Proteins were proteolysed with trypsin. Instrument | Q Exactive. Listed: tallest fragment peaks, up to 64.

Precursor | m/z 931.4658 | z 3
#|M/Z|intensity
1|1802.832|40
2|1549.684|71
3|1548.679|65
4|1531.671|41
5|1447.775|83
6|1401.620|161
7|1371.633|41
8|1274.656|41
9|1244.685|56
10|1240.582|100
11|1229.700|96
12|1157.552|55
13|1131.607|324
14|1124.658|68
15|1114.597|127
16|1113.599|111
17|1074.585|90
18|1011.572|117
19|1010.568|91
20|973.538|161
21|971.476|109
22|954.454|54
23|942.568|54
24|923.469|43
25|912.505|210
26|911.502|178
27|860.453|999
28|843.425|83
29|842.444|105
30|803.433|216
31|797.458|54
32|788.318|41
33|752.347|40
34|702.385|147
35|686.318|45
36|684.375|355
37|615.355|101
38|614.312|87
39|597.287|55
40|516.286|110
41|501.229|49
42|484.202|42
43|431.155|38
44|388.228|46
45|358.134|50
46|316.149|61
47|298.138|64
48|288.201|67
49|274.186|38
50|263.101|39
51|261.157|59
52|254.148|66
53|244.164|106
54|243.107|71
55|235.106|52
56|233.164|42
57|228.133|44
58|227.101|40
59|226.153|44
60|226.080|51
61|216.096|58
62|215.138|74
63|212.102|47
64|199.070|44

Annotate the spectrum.
int. LT at 215.138, int. NL at 228.133, int. FL-CO at 233.164, int. DF-CO at 235.106, int. QN at 243.107, int. FL at 261.157, int. DF at 263.101, y2 at 274.186, y3 at 388.228, int. WED at 431.155, b5-NH3 at 484.202, b5 at 501.229, y4 at 516.286, b6-NH3 at 597.287, b6 at 614.312, y5 at 615.355, y6-H2O at 684.375, y6 at 702.385, y7 at 803.433, y8-H2O at 842.444, y8 at 860.453, b9-NH3 at 954.454, b9 at 971.476, y9 at 973.538, y10 at 1074.585, y11-H2O at 1113.599, y11-H2O iso1 at 1114.597, y11 at 1131.607, b10 at 1157.552, y12 at 1244.685, b12 at 1401.620, b13-NH3 at 1531.671, b13 at 1548.679, b13 iso1 at 1549.684

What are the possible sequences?
LGSENLTQQWEDFLGTIGTSVQNVR
How sure: 0.99

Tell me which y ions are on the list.
y2, y3, y4, y5, y6, y7, y8, y9, y10, y11 and y12.